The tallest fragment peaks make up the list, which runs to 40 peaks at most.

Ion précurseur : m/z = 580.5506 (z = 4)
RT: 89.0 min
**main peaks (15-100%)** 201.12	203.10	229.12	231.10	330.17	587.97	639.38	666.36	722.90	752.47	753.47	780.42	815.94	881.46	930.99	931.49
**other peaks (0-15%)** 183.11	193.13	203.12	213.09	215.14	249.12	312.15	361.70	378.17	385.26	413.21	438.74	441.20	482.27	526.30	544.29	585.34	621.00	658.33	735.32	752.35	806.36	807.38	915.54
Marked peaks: 193.13 (y3^2+), 201.12 (a2), 203.10 (TE-28 internal), 213.09 (TE-18 internal), 215.14 (IT internal), 229.12 (b2), 231.10 (TE internal), 312.15 (b3-18), 330.17 (b3), 361.70 (y6^2+), 385.26 (y3), 438.74 (y8^2+), 441.20 (b4-18), 482.27 (y13^3+), 544.29 (y15^3+), 585.34 (y5), 587.97 (y16^3+), 621.00 (y17^3+), 666.36 (y12^2+), 722.90 (y13^2+), 780.42 (y14^2+), 815.94 (y15^2+), 881.46 (y16^2+), 930.99 (y17^2+), 931.49 (y17^2+ isotope)
Candidate peptides:
- DITEVMADLGLREPGHAEPLR (confidence 0.99)
Mods: none
Error: +1.9 ppm
Cleavages seen: 12 of 20
Protein's organism: Paracoccus denitrificans
Residues whose order the peaks leave open: D1-I2, G10-E13, P14-G15, A17-E18, P19-R21

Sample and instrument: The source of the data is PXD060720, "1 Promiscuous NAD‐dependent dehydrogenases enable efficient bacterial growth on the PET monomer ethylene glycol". The sample derives from Paracoccus denitrificans SD1. The study asks which enzymes let Paracoccus denitrificans grow on the PET monomer ethylene glycol. Label-free whole-cell proteomics compared cells grown on ethylene glycol with cells grown on glyoxylate, and also profiled laboratory-evolved strains grown on ethylene glycol. Conditions of this sample: material: cells. Digestion of the proteins employed trypsin. The spectra come from Orbitrap Exploris 480, and fragmentation was by HCD.